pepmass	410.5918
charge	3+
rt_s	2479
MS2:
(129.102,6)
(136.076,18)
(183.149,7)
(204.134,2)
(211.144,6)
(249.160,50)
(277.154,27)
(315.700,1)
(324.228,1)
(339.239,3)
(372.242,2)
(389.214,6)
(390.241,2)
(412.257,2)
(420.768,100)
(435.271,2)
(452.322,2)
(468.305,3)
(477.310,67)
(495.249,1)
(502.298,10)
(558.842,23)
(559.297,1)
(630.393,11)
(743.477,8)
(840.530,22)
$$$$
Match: LYLPLKLGQGK, 0.99
Formula: C59H100N14O14; Theoretical neutral mass: 1228.7543 Da; Mass error: -0.6 ppm; Share of listed intensity explained: 98%; Precursor neutral mass: 1228.754 Da; Residues whose order the peaks leave open: G8-Q9, G10-K11
Marked peaks:
129.102,y1-H2O
136.076,immonium Y
183.149,internal LP-CO
204.134,y2
211.144,internal LP
249.160,a2
277.154,b2
315.700,y6 2+
324.228,internal LPL
339.239,internal PLK
372.242,y7 2+
389.214,y4
390.241,b3
412.257,y8-NH3 2+
420.768,y8 2+
452.322,internal LPLK
477.310,y9 2+
502.298,y5
558.842,y10 2+
630.393,y6
743.477,y7
840.530,y8

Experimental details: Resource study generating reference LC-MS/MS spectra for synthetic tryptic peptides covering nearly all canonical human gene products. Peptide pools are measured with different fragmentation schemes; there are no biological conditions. Tandem mass spectra were obtained by HCD. No biological sample was used; the peptides were synthesised.